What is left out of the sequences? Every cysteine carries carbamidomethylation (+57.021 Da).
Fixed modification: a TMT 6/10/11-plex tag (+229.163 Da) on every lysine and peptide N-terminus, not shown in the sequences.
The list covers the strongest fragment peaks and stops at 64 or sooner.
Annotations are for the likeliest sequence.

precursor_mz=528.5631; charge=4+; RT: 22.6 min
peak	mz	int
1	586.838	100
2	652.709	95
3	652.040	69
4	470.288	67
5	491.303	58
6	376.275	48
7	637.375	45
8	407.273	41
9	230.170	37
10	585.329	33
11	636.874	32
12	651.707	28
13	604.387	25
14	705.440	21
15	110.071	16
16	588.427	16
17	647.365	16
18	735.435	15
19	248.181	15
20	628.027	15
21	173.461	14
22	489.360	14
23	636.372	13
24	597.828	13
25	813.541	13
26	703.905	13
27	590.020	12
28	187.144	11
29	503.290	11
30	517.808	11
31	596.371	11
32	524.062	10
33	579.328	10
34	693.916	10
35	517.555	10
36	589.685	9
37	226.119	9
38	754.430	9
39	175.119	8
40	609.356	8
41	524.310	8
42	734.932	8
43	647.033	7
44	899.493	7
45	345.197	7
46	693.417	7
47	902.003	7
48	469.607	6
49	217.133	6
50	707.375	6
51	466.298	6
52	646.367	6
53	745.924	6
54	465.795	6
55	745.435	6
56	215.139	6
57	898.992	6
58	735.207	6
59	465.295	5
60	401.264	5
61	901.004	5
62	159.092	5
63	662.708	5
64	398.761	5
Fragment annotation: 376.275: y1 | 491.303: y2 | 604.387: y3 | 705.440: y4 | 589.685: y12(3+) | 345.197: b1 | 401.264: b3(2+) | 465.295: b4(2+) | 597.828: b7(2+) | 647.365: b8(2+) | 703.905: b9(2+) | 754.430: b10(2+) | 524.062: precursor-18(4+) | 524.310: precursor-17(4+) | 230.170: cleaved tag | 465.795: b4(2+)+i | 466.298: b4(2+)+2i | 590.020: y12(3+)+i
Best candidate: DKVQAGDVITIDK and a sodium ion in place of a proton (+21.982 Da), position not fixed by the fragments (confidence 0.90)
From protein: RuvB-like 2 (RUVBL2, Q9Y230) | Protein positions: 185-197

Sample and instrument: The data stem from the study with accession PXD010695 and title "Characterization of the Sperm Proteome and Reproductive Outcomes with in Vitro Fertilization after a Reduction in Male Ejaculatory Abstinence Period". Sample source (organism): Homo sapiens. Sample conditions: material: sperm from semen; clinical group: normal. Protein digestion was performed with trypsin. Instrument used: Orbitrap Fusion. Fragmentation used: HCD.